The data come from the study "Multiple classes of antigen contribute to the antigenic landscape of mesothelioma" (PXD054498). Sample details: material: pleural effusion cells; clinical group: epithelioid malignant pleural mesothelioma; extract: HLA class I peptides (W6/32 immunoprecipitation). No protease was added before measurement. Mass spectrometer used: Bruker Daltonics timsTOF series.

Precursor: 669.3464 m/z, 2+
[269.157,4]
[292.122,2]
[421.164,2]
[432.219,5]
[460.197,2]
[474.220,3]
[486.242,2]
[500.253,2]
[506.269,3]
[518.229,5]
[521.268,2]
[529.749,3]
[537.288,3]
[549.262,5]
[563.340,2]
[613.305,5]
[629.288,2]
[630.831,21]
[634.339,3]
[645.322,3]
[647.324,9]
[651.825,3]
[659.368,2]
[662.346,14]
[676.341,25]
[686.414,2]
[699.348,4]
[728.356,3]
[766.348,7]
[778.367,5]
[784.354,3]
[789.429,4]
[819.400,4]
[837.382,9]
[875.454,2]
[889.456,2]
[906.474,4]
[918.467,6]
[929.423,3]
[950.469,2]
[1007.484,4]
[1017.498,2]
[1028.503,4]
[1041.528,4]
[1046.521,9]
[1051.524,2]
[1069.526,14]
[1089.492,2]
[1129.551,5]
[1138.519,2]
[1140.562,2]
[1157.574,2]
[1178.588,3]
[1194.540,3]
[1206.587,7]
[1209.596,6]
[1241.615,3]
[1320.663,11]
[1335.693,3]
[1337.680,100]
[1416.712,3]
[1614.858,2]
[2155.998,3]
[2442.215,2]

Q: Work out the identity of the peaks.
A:
269.157  y2 +HI
432.219  y3 +Y
676.341  y5 +PF
789.429  y6 +I
918.467  y7 +E
1046.521  y8 +Q
1209.596  y9 +Y
549.262  b4
662.346  b5 +I
906.474  b7 +PF
1069.526  b8 +Y
1206.587  b9 +H
1028.503  y8-H2O
645.322  b5-NH3
1051.524  b8-H2O
521.268  a4
1041.528  a8
1178.588  a9
1337.680  p
421.164  int YQE

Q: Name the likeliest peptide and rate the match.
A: KYQEIPFYHI
Certainty: confident

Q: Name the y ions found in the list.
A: y2, y3, y5, y6, y7, y8 and y9.

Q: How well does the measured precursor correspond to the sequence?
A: From the calculated m/z, 669.3481, an error of -2.5 ppm follows.

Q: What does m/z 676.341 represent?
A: Identity of m/z 676.341: y5 - the last 5 residues (PFYHI), charge 1+.